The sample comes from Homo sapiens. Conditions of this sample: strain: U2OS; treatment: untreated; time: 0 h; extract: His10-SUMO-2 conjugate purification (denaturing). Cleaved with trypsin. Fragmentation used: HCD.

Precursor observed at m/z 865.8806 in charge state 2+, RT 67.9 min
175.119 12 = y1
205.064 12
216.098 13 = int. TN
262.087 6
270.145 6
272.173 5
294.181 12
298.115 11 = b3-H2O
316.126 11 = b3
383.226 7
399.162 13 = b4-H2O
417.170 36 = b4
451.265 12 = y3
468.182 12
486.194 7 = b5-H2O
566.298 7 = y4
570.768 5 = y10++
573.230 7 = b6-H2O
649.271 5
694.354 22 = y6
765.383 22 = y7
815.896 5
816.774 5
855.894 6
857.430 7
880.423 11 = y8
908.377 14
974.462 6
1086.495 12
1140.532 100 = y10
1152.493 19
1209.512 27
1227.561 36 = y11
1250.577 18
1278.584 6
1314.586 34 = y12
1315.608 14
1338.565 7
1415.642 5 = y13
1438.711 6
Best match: [Carbamyl]-GTNTSSPYDAGADYLR - secure
Modifications: carbamylation on the N-terminus; Molecular formula: C72H107N21O29; Theoretical neutral mass: 1729.7544 Da; Mass error: -4.5 ppm; Intensity explained: 63%; Bonds covered: 10 of 15; Order not fixed by the main ion series: G1-N3, P7-Y8, G11-A12, Y14-L15